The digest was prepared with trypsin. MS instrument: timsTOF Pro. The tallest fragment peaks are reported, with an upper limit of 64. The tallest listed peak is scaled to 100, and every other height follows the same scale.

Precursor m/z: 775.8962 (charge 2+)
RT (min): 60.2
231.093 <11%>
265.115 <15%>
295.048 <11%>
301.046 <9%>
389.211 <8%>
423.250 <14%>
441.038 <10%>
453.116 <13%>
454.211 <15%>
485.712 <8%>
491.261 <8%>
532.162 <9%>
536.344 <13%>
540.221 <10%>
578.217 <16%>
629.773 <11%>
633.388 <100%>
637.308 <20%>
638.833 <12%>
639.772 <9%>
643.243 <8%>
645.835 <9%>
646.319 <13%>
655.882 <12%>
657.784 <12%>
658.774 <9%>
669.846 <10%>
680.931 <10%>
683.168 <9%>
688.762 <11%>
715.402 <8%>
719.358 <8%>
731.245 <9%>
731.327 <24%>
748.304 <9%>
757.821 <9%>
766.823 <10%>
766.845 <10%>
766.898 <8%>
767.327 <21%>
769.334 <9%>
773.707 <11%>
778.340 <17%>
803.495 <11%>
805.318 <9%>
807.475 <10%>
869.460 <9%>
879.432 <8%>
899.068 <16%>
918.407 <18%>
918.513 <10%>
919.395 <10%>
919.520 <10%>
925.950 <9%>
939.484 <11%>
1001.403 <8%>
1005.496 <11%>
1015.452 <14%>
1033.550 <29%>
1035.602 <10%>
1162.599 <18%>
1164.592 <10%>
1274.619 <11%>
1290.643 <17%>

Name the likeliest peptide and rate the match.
{"LFQEDDGIPLYLK": "high, 99%"}

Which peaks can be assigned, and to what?
389.211	b3
423.250	y3
536.344	y4
633.388	y5
637.308	y11-NH3++
645.835	y11++
719.358	y12++
748.304	b6
766.898	precursor-H2O++
803.495	y7
805.318	b7
918.407	b8
918.513	y8
919.520	y8 13C
1015.452	b9
1033.550	y9
1162.599	y10
1290.643	y11

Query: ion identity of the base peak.
The m/z 633.388 peak is y5, meaning the last 5 residues (PLYLK), charge 1+.

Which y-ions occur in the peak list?
y3, y4, y5, y7, y8, y9, y10, y11 and y12.